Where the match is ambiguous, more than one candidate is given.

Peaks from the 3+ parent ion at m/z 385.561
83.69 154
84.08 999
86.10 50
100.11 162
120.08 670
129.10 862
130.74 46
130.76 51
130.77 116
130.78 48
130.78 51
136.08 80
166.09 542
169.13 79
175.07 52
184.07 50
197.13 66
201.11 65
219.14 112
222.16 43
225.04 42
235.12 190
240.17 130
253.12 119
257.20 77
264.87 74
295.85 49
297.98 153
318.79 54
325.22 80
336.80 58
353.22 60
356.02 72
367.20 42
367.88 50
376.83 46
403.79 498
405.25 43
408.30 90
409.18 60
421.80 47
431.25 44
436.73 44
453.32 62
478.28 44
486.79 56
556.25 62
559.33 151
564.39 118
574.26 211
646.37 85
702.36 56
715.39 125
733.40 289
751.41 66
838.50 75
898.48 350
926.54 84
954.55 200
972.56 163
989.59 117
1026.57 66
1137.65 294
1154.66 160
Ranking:
* KKPVKPHSSF (prob. 99%)
Modifications: none | Bonds covered: 6 of 9 | Observed mass: 1153.661 Da
Marked peaks:
| m/z | ion |
|---|---|
| 84.08 | imm K-NH3 |
| 120.08 | imm F |
| 129.10 | b_2 2+ |
| 166.09 | y_1 |
| 240.17 | b_2-NH3 |
| 253.12 | y_2 |
| 257.20 | b_2 |
| 325.22 | internal KPV |
| 409.18 | internal PHSS |
| 453.32 | b_4 |
| 486.79 | b_9-NH3 2+ |
| 556.25 | y_5-H2O |
| 559.33 | internal PVKPH |
| 564.39 | b_5-NH3 |
| 574.26 | y_5 |
| 646.37 | internal PVKPHS |
| 702.36 | y_6 |
| 898.48 | y_8 |
| 972.56 | b_9-NH3 |
| 989.59 | b_9 |
| 1026.57 | y_9 |
| 1154.66 | precursor |

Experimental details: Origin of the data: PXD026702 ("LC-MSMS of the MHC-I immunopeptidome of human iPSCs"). Material from Homo sapiens was analysed. The peptides were not produced by a protease digestion step. The measurements were made on Q Exactive HF.